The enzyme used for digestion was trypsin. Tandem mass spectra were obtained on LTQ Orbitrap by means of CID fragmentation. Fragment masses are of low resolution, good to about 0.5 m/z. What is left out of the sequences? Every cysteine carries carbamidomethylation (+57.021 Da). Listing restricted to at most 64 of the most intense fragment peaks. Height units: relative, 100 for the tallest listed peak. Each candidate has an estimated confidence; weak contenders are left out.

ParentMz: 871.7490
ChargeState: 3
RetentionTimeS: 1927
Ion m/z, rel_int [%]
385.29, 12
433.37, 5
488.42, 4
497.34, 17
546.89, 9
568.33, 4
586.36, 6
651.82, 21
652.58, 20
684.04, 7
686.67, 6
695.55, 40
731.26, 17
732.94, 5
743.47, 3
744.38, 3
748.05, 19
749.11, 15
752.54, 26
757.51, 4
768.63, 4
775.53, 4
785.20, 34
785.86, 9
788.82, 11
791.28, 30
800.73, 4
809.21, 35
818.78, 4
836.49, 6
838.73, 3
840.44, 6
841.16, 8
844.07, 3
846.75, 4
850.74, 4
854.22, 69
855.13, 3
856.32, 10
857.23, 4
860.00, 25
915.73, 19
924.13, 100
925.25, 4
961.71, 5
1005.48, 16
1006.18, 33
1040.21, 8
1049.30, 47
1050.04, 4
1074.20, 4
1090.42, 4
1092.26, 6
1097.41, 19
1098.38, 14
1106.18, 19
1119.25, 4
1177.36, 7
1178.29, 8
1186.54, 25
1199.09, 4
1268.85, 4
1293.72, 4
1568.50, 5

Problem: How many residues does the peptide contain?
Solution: 21 residues long.

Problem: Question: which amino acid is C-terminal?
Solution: R, arginine.

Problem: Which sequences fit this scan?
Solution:
1. EICNSYTELNSPLVQREEFER (secure, 99%)

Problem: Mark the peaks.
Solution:
b3-H2O+ 385.29
y7++ 497.34
y8++ 546.89
b5-H2O+ 586.36
y10++ 651.82
y11++ 695.55
y12-H2O++ 743.47
y12++ or b13-H2O++ 752.54
y19-H2O+++ 785.20
y19+++ 791.28
y13++ 809.21
y15++ 924.13
y16++ 1005.48
y17-H2O++ 1040.21
y17++ 1049.30
y18-H2O++ or y18-NH3++ 1097.41
y18++ 1106.18
y19++ 1186.54

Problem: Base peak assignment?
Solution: m/z 924.13 represents y15++, namely the last 15 residues (TELNSPLVQREEFER), charge 2+.